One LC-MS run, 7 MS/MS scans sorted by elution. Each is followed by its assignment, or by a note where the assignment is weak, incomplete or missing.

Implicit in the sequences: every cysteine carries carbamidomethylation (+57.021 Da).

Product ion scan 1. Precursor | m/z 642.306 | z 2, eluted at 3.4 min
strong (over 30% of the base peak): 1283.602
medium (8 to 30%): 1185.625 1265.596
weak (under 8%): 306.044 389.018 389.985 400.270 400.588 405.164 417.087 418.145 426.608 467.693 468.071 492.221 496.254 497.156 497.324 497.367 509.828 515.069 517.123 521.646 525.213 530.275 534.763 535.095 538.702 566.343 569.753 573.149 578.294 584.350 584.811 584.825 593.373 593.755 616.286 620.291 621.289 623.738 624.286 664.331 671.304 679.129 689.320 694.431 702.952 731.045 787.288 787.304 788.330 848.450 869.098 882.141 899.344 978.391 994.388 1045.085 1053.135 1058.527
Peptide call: ESTSSKS(+79.97)PPRK
Match probability: 85%
Could also be: other (15%)
Elemental formula: C49H87N16O22P | Calculated monoisotopic mass: 1282.5918 Da | Bonds covered: 4 of 10 | Neutral mass: 1282.597 Da
Ions assigned: 1283.602 [prec], 497.324 [y4], 400.270 [y3], 566.343 [y5-H3PO4], 405.164 [b4], 694.431 [y6-H3PO4], 787.288 [b7], 620.291 [b6], 664.331 [y5], 689.320 [b7-H3PO4]

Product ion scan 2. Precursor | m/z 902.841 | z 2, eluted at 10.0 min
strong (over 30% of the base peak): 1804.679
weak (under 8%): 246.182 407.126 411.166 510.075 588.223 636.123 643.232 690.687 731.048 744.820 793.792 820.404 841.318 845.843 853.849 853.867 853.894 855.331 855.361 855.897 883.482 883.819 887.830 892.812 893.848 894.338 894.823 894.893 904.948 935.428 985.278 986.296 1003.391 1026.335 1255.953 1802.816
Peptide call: NSQEDS(+79.97)EDSEDKDVK
Match probability: 55%
Could also be: NS(+79.97)QEDSEDSEDKDVK (35%)
Too few site-determining ions to place the modification firmly.
Neutral mass: 1803.667 Da
Ions assigned for the leading candidate: 1804.679 [prec], 894.338 [prec-NH3++], 853.849 [prec-H3PO4++], 893.848 [prec-H2O++], 793.792 [y13-NH3++], 820.404 [y7], 246.182 [y2], 643.232 [b6-H3PO4], 935.428 [y8], 985.278 [b8]

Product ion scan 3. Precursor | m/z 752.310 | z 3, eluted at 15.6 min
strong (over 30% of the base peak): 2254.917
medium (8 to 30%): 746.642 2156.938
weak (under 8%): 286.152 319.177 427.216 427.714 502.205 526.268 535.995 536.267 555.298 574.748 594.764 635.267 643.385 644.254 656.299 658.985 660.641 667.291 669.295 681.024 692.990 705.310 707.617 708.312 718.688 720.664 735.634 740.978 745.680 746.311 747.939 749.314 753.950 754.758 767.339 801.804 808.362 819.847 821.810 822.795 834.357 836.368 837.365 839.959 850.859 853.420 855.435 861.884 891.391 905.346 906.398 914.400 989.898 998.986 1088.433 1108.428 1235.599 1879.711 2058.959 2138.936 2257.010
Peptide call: ESLS(+79.97)THTSPSQS(+79.97)PNSVHGSR
Match probability: 20%
Could also be: ESLSTHTS(+79.97)PSQS(+79.97)PNSVHGSR (20%); ESLST(+79.97)HTSPSQS(+79.97)PNSVHGSR (10%); ESLS(+79.97)THTS(+79.97)PSQSPNSVHGSR (5%); other (45%)
Too few site-determining ions to place the modification firmly.
Neutral mass: 2253.908 Da
Ions assigned for the leading candidate: 2254.917 [prec], 746.642 [prec-NH3+++], 746.311 [prec-H2O+++], 853.420 [y8], 502.205 [y9-NH3++], 574.748 [y10++], 319.177 [y3], 914.400 [y17-H3PO4++], 427.216 [y8++], 905.346 [b8-H2O], 555.298 [y5]

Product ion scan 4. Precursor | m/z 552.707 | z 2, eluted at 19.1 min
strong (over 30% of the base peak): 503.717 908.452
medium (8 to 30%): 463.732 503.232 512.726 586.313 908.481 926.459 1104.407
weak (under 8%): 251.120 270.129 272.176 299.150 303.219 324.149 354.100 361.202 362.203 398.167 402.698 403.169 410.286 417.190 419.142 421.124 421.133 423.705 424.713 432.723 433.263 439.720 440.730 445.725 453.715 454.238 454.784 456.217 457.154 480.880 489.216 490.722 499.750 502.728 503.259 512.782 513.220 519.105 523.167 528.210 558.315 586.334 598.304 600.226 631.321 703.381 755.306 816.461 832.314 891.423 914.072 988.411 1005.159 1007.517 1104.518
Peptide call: NY(+79.97)DESGSPR
Match probability: 65%
Could also be: NYDESGS(+79.97)PR (10%); other (25%)
Too few site-determining ions to place the modification firmly.
Neutral mass: 1103.399 Da
Ions assigned for the leading candidate: 503.717 [prec-H3PO4++], 503.259 [y5], 272.176 [y2]

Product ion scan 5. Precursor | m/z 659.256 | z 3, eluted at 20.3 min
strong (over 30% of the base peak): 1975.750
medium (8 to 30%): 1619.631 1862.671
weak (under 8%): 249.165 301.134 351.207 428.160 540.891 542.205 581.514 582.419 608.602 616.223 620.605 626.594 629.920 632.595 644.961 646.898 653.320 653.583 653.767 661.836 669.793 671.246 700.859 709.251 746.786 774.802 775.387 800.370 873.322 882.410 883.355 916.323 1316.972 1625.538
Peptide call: IY(+79.97)AGGEHY(+79.97)RCEEFGK
Match probability: 90%
Elemental formula: C80H116N22O31P2S | Calculated monoisotopic mass: 1974.7373 Da | Bonds covered: 6 of 14 | Neutral mass: 1974.746 Da
Ions assigned: 1975.750 [prec], 1619.631 [y13], 1862.671 [y14], 1625.538 [b12], 428.160 [b3], 774.802 [y12++], 653.583 [prec-NH3+++], 626.594 [prec-H3PO4+++], 542.205 [b5], 671.246 [b6], 351.207 [y3]

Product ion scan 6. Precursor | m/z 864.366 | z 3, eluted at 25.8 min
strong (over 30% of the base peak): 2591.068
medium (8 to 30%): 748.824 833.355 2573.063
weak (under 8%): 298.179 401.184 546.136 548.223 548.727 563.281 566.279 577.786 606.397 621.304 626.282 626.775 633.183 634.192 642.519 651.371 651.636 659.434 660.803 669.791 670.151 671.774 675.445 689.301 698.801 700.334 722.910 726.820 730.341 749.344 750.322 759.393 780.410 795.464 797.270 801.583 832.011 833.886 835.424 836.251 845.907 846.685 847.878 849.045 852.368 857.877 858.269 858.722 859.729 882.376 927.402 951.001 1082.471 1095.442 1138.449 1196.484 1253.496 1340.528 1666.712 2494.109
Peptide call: S(+79.97)RSLSNSNPDISGTPTS(+79.97)PDDEVR
Match probability: 25%
Could also be: SRSLS(+79.97)NSNPDISGTPTS(+79.97)PDDEVR (20%); SRS(+79.97)LSNSNPDISGTPTS(+79.97)PDDEVR (20%); SRSLSNS(+79.97)NPDISGTPTS(+79.97)PDDEVR (20%); other (15%)
Too few site-determining ions to place the modification firmly.
Neutral mass: 2590.076 Da
Ions assigned for the leading candidate: 2591.068 [prec], 748.824 [b14++], 833.355 [y15++], 548.727 [y9++ isotope], 1095.442 [y9], 1196.484 [y10], 1138.449 [b10], 548.223 [y9++], 1340.528 [y12], 730.341 [y6], 1253.496 [y11], 689.301 [b13-H2O++], 882.376 [b17-H3PO4++], 626.282 [b11++], 669.791 [b12++], 1082.471 [y20-NH3++], 847.878 [b16++]

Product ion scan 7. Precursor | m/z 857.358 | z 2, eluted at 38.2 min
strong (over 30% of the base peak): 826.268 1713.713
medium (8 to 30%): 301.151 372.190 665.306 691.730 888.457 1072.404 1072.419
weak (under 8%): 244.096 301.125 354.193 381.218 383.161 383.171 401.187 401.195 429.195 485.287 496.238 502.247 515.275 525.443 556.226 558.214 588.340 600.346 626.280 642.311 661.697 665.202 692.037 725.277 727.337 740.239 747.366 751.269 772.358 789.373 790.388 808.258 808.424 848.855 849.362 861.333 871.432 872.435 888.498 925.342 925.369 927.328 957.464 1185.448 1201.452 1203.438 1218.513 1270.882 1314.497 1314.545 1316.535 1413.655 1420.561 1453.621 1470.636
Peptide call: NEGVIEFVSY(+79.97)SDM(+15.99)K
Match probability: 99%
Elemental formula: C71H109N16O29PS | Calculated monoisotopic mass: 1712.7005 Da | Bonds covered: 8 of 13 | Neutral mass: 1712.701 Da
Ions assigned: 1713.713 [prec], 826.268 [y6], 1072.404 [y8], 888.457 [b8], 244.096 [b2], 789.373 [b7], 496.238 [b5-NH3], 1453.621 [y12-NH3], 1201.452 [y9], 808.258 [y6-H2O], 642.311 [b6], 849.362 [prec-NH3++ isotope], 383.161 [b4-NH3], 1470.636 [y12], 957.464 [b9-H2O], 1314.545 [y10], 925.342 [y7], 848.855 [prec-NH3++], 871.432 [b8-NH3], 872.435 [b8-NH3 isotope], 1420.561 [b12], 772.358 [b7-NH3], 1218.513 [b10]

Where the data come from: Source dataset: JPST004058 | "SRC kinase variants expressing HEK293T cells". In terms of species, the sample is from Homo sapiens. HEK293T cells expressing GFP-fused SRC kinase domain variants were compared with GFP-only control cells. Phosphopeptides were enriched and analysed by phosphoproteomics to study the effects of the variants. The sample was digested using trypsin.